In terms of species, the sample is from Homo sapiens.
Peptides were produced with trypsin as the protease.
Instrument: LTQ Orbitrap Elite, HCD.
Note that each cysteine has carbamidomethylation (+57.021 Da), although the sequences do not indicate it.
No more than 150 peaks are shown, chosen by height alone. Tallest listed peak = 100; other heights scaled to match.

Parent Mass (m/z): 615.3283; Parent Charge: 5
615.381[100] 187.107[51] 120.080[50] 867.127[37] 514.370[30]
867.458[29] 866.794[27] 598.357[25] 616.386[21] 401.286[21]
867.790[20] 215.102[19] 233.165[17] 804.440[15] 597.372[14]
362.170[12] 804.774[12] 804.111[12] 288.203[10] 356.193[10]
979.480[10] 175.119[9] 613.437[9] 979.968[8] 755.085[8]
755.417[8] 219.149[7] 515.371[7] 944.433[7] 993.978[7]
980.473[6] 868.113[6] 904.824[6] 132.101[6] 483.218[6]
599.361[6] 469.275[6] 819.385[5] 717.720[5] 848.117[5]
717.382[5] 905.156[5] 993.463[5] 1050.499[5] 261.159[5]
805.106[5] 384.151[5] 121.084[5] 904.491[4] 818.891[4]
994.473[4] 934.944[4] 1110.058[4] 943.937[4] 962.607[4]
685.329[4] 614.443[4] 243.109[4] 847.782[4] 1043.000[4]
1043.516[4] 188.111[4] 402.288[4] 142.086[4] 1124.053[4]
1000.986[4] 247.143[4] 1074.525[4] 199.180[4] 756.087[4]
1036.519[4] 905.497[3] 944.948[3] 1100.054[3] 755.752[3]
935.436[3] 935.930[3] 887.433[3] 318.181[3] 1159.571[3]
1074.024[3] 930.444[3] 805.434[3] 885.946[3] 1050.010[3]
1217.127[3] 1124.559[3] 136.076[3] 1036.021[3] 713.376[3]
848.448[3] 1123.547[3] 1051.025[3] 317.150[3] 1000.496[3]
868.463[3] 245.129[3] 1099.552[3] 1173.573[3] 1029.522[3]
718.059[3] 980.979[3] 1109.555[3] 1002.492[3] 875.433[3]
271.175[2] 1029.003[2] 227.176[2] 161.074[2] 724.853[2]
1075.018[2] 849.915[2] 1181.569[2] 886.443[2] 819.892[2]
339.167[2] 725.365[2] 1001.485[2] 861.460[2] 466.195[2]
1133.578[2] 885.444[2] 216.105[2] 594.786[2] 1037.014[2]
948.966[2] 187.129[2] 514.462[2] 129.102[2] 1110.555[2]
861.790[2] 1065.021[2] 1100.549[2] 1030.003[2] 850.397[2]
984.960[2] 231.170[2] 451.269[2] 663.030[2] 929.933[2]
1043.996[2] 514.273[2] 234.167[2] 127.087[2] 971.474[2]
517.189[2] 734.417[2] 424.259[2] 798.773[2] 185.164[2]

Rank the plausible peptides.
DVFLGMFLYEYARRHPDYSVVLLLR [confident, 99%]

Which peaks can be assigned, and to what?
* 120.080 = immonium F
* 121.084 = immonium F M+1
* 136.076 = immonium Y
* 175.119 = y1
* 187.107 = a2
* 188.111 = a2 M+1
* 199.180 = internal LL-CO
* 215.102 = b2
* 216.105 = b2 M+1
* 219.149 = internal VF-CO
* 227.176 = internal LL
* 233.165 = internal FL-CO
* 234.167 = internal FL-CO M+1
* 247.143 = internal VF
* 261.159 = internal FL
* 271.175 = y2-NH3
* 288.203 = y2
* 318.181 = internal FLG
* 362.170 = b3
* 401.286 = y3
* 402.288 = y3 M+1
* 514.273 = b5-H2O
* 514.370 = y4
* 515.371 = y4 M+1
* 613.437 = y5
* 614.443 = y5 M+1
* 663.030 = y16^3+
* 717.382 = y17^3+
* 717.720 = y17^3+ M+1
* 718.059 = y17^3+ M+2
* 734.417 = y12^2+
* 755.085 = y18^3+
* 755.417 = y18^3+ M+1
* 755.752 = y18^3+ M+2
* 756.087 = y18^3+ M+3
* 804.111 = y19^3+
* 804.440 = y19^3+ M+1
* 804.774 = y19^3+ M+2
* 805.106 = y19^3+ M+3
* 847.782 = y20^3+
* 848.117 = y20^3+ M+1
* 848.448 = y20^3+ M+2
* 866.794 = y21^3+
* 867.127 = y21^3+ M+1
* 867.458 = y21^3+ M+2
* 867.790 = y21^3+ M+3
* 904.491 = y22^3+
* 904.824 = y22^3+ M+1
* 905.156 = y22^3+ M+2
* 905.497 = y22^3+ M+3
* 962.607 = y8

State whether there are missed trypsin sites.
2 skipped, after R13 and R14.

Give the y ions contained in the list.
y1, y2, y3, y4, y5, y8, y12, y16, y17, y18, y19, y20, y21 and y22.

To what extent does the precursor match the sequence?
Against the calculated m/z of 615.3284, the error is -0.1 ppm.

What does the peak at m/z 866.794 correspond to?
Identity of m/z 866.794: y21^3+ - the last 21 residues (GMFLYEYARRHPDYSVVLLLR), charge 3+.